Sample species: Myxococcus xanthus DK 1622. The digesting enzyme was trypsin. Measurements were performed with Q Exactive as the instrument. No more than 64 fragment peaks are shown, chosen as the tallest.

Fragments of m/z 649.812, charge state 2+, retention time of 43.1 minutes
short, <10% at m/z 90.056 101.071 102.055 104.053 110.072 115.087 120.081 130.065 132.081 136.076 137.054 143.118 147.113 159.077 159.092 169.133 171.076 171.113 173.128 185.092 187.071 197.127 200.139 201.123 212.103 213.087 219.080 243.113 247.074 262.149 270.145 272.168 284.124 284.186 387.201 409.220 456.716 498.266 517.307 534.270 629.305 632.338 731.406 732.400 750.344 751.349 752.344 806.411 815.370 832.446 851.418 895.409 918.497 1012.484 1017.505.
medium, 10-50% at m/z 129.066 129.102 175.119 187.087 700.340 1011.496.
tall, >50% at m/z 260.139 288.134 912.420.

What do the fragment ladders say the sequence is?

The precursor m/z of 649.812 at charge 2+ translates to a neutral mass of 1297.609 Da.

y series, read from the C-terminus, starting from water plus a proton (19.018):
y1 175.119: +156.101 = R
y2 262.149: +87.030 = S
y3 409.220: +147.071 = F
y5 629.305: +220.085 = a mass that would fit G + Y
y6 700.340: +71.035 = A
y7 815.370: +115.030 = D
y8 912.420: +97.050 = P
y9 1011.496: +99.076 = V
Last y ion to MH+: 287.12 = a mass that would fit T + W

b series from the N-terminal end, starting value H+ (1.007):
b2 288.134: +287.127 = a mass that would fit M + R, or T + W
b3 387.201: +99.067 = V

Partial sequence: [287.127 Da]VPDA[220.085 Da]FSR.

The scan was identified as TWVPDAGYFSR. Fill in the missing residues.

287.127: TW, 287.127 by calculation
220.085: GY, 220.085 by calculation
Total: 1297.609 Da calculated, 1297.609 Da from the precursor.

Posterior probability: 0.99
Peak identities: y1 175.119, y2 262.149, y3 409.220, y5 629.305, y6 700.340, y7 815.370, y8 912.420, y8++ 456.716, y9 1011.496, b2 288.134, b3 387.201, y8-NH3 895.409, a2 260.139, int. AG-CO 101.071, int. AG 129.066, int. DA-CO 159.077, int. VP-CO 169.133, int. PD-CO 185.092, int. DA 187.071, int. VP 197.127, int. PD 213.087, int. PDA 284.124, F immonium 120.081, Y immonium 136.076, W immonium 159.092